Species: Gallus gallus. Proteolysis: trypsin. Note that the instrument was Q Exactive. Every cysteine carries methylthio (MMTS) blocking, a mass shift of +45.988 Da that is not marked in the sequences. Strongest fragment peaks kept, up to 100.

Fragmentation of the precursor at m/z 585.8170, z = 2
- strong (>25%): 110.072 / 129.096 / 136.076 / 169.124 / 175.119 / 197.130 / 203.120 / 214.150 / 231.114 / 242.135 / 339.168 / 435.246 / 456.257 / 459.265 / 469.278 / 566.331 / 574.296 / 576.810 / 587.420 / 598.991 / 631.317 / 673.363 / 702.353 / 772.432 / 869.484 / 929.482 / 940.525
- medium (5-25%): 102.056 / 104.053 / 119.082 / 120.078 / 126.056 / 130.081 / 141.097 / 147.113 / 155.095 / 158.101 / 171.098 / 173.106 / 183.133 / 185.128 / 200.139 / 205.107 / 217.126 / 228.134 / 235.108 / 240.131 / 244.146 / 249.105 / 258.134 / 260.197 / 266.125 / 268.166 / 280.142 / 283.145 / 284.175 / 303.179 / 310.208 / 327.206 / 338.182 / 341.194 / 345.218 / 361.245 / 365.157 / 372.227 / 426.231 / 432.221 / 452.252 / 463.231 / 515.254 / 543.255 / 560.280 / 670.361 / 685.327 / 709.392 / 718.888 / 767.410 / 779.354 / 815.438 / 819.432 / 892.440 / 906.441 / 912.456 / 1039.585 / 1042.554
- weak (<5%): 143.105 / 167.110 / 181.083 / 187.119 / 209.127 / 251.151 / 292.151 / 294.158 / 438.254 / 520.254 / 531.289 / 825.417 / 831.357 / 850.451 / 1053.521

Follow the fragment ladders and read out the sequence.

Precursor m/z 585.8170 at 2+ works out to 1169.619 Da neutral mass.

y-ion ladder, read starting at the C-terminus, from H2O plus a proton (19.018):
y1 175.119: +156.101 = R
y 303.179: +128.060 = tentatively Q, or A + G, order unknown
y 432.221: +129.042 = E
y 560.280: +128.059 = Q
y 673.363: +113.083 = L/I
y 772.432: +99.069 = V
y 869.484: +97.052 = P
y 940.525: +71.041 = A
y 1039.585: +99.060 = V
From the final y ion to the whole peptide (MH+): 131.04 = M

Reading, N- to C-terminus: MVAPVLQE(128.060 Da)R (unresolved stretches are given as masses). Leu and Ile weigh the same, so both are written L.

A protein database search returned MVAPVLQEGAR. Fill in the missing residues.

128.060: GA, 128.059 by calculation
Its calculated mass is 1169.623 Da, and the precursor gives 1169.619.

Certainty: 0.99
What each peak is: immonium E (102.056) | immonium M (104.053) | y1 (175.119) | a2 (203.120) | b2 (231.114) | internal VAP (268.166) | y3 (303.179) | y4 (432.221) | y8^2+ (435.246) | y5-NH3 (543.255) | y5 (560.280) | precursor-H2O^2+ (576.810) | y6 (673.363) | y7 (772.432) | b8-H2O (850.451) | y8 (869.484) | y9 (940.525) | y10 (1039.585)